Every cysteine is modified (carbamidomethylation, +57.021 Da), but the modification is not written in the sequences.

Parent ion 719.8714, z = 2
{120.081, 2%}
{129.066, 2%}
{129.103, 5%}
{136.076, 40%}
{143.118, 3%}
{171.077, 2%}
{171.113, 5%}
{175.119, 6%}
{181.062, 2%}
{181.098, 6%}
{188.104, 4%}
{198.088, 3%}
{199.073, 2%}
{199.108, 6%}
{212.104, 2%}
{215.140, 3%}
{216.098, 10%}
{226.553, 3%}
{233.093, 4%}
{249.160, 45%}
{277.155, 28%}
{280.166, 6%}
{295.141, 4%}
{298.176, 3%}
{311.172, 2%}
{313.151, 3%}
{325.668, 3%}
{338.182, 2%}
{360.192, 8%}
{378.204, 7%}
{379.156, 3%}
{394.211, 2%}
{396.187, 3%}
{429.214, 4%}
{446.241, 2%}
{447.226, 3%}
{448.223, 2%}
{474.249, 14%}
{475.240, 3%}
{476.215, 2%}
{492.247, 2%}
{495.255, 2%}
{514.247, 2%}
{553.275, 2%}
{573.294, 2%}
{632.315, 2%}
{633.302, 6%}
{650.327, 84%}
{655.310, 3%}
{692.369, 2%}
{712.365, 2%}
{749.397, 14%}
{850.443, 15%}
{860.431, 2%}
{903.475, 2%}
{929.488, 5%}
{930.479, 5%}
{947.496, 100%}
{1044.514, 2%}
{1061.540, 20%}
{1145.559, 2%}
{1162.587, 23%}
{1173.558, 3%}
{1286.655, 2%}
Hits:
1. YLTNPTVPSQYR - near certain, 99%
Mods: none | Chemical formula: C65H99N17O20 | Calculated monoisotopic mass: 1437.7252 Da | Error: +2.1 ppm | Source protein: Chloramphenicol acetyltransferase (Ferpe_1105, H9UCG6) | Organism: Fervidobacterium pennivorans | Residues the ladder does not order: Y1-L2, S9-Q10
Fragment ions:
{120.081, 2%} = unassigned
{129.066, 2%} = unassigned
{129.103, 5%} = unassigned
{136.076, 40%} = Imm-Y
{143.118, 3%} = unassigned
{171.077, 2%} = unassigned
{171.113, 5%} = internal PT-CO
{175.119, 6%} = y1
{181.062, 2%} = unassigned
{181.098, 6%} = internal PT-H2O
{188.104, 4%} = internal TN-CO
{198.088, 3%} = internal TN-H2O
{199.073, 2%} = unassigned
{199.108, 6%} = internal PT
{212.104, 2%} = internal NP
{215.140, 3%} = internal LT
{216.098, 10%} = internal TN
{226.553, 3%} = unassigned
{233.093, 4%} = unassigned
{249.160, 45%} = a2
{277.155, 28%} = b2
{280.166, 6%} = internal PTV-H2O
{295.141, 4%} = internal TNP-H2O
{298.176, 3%} = internal PTV
{311.172, 2%} = unassigned
{313.151, 3%} = internal TNP
{325.668, 3%} = unassigned
{338.182, 2%} = y2
{360.192, 8%} = b3-H2O
{378.204, 7%} = b3
{379.156, 3%} = unassigned
{394.211, 2%} = unassigned
{396.187, 3%} = unassigned
{429.214, 4%} = unassigned
{446.241, 2%} = unassigned
{447.226, 3%} = unassigned
{448.223, 2%} = unassigned
{474.249, 14%} = y8(2+)
{475.240, 3%} = unassigned
{476.215, 2%} = internal PSQY
{492.247, 2%} = b4
{495.255, 2%} = unassigned
{514.247, 2%} = unassigned
{553.275, 2%} = y4
{573.294, 2%} = unassigned
{632.315, 2%} = y5-H2O
{633.302, 6%} = y5-NH3
{650.327, 84%} = y5
{655.310, 3%} = unassigned
{692.369, 2%} = unassigned
{712.365, 2%} = unassigned
{749.397, 14%} = y6
{850.443, 15%} = y7
{860.431, 2%} = unassigned
{903.475, 2%} = unassigned
{929.488, 5%} = y8-H2O
{930.479, 5%} = y8-NH3
{947.496, 100%} = y8
{1044.514, 2%} = y9-NH3
{1061.540, 20%} = y9
{1145.559, 2%} = y10-NH3
{1162.587, 23%} = y10
{1173.558, 3%} = unassigned
{1286.655, 2%} = unassigned

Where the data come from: The sample material stems from Fervidobacterium pennivorans DSM 9078. Recorded for this sample: strain: DSM 9078; genome: CP003260. For digestion, trypsin was used. Instrument used: Orbitrap Exploris 480.